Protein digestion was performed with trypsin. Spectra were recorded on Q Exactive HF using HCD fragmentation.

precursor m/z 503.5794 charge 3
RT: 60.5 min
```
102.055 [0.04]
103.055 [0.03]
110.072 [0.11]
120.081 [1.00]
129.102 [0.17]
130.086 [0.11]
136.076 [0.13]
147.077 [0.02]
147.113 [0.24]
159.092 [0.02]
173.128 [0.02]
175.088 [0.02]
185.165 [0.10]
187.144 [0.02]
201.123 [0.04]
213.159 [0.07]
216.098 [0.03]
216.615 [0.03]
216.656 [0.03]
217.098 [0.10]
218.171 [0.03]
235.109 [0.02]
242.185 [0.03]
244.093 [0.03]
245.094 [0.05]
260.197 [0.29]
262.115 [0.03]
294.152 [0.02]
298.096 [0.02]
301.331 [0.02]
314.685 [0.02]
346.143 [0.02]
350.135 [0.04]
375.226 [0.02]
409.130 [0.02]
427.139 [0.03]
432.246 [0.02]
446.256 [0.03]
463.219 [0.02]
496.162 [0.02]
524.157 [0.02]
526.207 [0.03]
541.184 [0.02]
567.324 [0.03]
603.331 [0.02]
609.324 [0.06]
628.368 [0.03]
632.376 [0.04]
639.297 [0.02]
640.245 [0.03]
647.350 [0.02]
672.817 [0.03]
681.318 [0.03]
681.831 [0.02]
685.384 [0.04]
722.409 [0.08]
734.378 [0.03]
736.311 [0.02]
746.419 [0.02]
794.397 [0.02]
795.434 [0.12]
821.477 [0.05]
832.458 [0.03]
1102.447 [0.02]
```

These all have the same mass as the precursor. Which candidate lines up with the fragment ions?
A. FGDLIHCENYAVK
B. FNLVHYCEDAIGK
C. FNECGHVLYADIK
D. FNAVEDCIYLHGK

Choose C, FNECGHVLYADIK. How many b and y ions match? 2 for A, 3 for B, 8 for C and 3 for D.

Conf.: very strong, 99%
Fragment ions:
147.113 y1
260.197 y2
375.226 y3
446.256 y4
609.324 y5
722.409 y6
821.477 y7
262.115 b2
129.102 y1-H2O
130.086 y1-NH3
242.185 y2-H2O
245.094 b2-NH3
185.165 int(VL-CO)
213.159 int(VL)
216.098 int(NE-CO)
235.109 int(YA)
244.093 int(NE)
298.096 int(CGH)
350.135 int(YAD)
427.139 int(ECGH)
463.219 int(LYAD)
102.055 Imm-E
110.072 Imm-H
120.081 Imm-F
136.076 Imm-Y